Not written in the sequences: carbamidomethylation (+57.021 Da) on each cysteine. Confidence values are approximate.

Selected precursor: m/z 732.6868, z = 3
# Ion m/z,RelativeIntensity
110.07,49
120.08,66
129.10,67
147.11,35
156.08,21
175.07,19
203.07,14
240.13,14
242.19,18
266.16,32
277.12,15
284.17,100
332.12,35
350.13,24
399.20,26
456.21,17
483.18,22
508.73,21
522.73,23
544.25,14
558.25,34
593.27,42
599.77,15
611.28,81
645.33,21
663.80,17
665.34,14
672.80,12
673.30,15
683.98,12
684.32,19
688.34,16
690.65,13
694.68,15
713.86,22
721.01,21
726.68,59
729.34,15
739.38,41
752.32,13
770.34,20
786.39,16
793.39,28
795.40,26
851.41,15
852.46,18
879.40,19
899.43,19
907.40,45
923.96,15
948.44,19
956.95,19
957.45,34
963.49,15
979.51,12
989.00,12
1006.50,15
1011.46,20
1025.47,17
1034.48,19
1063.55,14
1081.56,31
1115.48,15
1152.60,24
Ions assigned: 147.11 [y1 +K] | 284.17 [y2 +H] | 399.20 [y3 +D] | 611.28 [y5 +PD] | 739.38 [y6 +K] | 852.46 [y7 +L] | 1081.56 [y9 +TQ] | 1152.60 [y10 +A] | 645.33 [y11 2+ +H] | 713.86 [y12 2+ +H] | 795.40 [y13 2+ +Y] | 923.96 [y15 2+ +EK] | 665.34 [y16 3+ +F] | 203.07 [b2 +DS] | 350.13 [b3 +F] | 770.34 [b6 +EKY] | 907.40 [b7 +H] | 522.73 [b8 2+ +H] | 1115.48 [b9 +A] | 558.25 [b9 2+] | 672.80 [b11 2+ +TQ] | 729.34 [b12 2+ +L] | 793.39 [b13 2+ +K] | 899.43 [b15 2+ +PD] | 956.95 [b16 2+ +D] | 1025.47 [b17 2+ +H] | 129.10 [y1-H2O] | 266.16 [y2-H2O] | 593.27 [y5-H2O] | 963.49 [y8-NH3] | 1063.55 [y9-H2O] | 786.39 [y13-H2O 2+] | 332.12 [b3-H2O] | 752.32 [b6-H2O] | 599.77 [b10-H2O 2+] | 663.80 [b11-H2O 2+] | 948.44 [b16-NH3 2+] | 175.07 [a2] | 879.40 [a7] | 726.68 [parent-H2O 3+] | 242.19 [int LK] | 277.12 [int FE] | 456.21 [int KPDD] | 110.07 [immonium H] | 120.08 [immonium F] | 673.30 [b11 2+ isotope] | 957.45 [b16 2+ isotope]
Interpretation: DSFEKYHHATQLKPDDHK
Est. probability: 99%
Molecular formula: C97H142N28O31; Calculated monoisotopic mass: 2195.0396 Da; Precursor error: -0.5 ppm; Share of listed intensity explained: 83%; Bond coverage: 13 of 17; Source protein: SIR2 family protein (CTM53_04020, A0AAJ3RSN6); Organism: Prevotella intermedia; Order not shown by the fragments: D1-S2, E4-K5, T10-Q11, P14-D15

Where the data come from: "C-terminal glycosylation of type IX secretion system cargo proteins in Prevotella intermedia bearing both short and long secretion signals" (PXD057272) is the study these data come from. The sample material stems from Prevotella intermedia ATCC 25611 = DSM 20706. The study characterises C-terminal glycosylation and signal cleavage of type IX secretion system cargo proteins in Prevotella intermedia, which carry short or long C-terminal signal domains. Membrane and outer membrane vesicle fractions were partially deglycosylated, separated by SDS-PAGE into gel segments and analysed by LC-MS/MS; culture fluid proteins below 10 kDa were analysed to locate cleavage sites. Sample details: strain: ATCC 25611; medium: brain-heart infusion and tryptic soy broth with hemin, vitamin K and cysteine; time: 24 h growth. Proteins were subjected to digestion with trypsin. For these measurements the instrument was Orbitrap Fusion Lumos.